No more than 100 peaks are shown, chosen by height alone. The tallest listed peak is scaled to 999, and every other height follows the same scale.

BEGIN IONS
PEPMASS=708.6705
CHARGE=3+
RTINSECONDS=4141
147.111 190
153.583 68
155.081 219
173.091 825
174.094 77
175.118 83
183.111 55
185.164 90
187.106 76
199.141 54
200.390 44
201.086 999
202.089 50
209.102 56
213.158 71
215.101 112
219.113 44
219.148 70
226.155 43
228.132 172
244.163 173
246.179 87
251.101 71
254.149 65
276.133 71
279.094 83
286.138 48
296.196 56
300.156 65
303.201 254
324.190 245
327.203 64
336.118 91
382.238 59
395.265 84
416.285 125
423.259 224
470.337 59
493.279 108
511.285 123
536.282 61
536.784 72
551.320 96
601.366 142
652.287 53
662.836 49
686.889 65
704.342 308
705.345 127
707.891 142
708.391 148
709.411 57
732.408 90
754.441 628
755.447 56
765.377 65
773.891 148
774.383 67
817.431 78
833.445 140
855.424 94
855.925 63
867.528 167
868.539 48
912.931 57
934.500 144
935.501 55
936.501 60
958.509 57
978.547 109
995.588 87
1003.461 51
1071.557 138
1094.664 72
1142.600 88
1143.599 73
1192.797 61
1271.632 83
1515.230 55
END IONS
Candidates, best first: {"AEVDYGFAEAHTTMGQIGVK": "99%"}
PTMs: none; Chemical formula: C93H142N24O31S; Protein match: Small ribosomal subunit protein uS3 (rpsC, A0A0K2G9M2); Position in protein: 179-198; Protein's organism: Nitrospira moscoviensis; Neutral mass: 2122.990 Da
Matched peaks:
m/z 147.111: y1
m/z 173.091: a2
m/z 174.094: a2 isotope
m/z 187.106: internal VD-CO
m/z 201.086: b2
m/z 202.089: b2 isotope
m/z 209.102: internal AH
m/z 215.101: internal VD
m/z 219.113: internal FA
m/z 246.179: y2
m/z 251.101: internal DY-CO
m/z 276.133: internal GFA
m/z 279.094: internal DY
m/z 300.156: b3
m/z 303.201: y3
m/z 336.118: internal DYG
m/z 416.285: y4
m/z 536.282: y10++
m/z 536.784: y10++ isotope
m/z 601.366: y6
m/z 662.836: y13-H2O++
m/z 732.408: y7
m/z 765.377: y15-NH3++
m/z 773.891: y15++
m/z 833.445: y8
m/z 855.424: y16++
m/z 855.925: y16++ isotope
m/z 912.931: y17++
m/z 934.500: y9
m/z 935.501: y9 isotope
m/z 936.501: y9 2nd isotope
m/z 1071.557: y10
m/z 1142.600: y11
m/z 1143.599: y11 isotope
m/z 1271.632: y12

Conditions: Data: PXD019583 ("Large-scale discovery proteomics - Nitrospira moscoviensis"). Source organism: Nitrospira moscoviensis. Sample conditions: run type: fraction series; strain: M-1; genome: NZ_CP011801.1; material: cells; medium: NOB mineral salts medium with nitrite; setting: membrane bioreactor, steady state; extract: soluble protein fraction, high pH reversed-phase fractionated; fraction: high pH fraction 5. Digestion: trypsin. These spectra were measured on Q Exactive.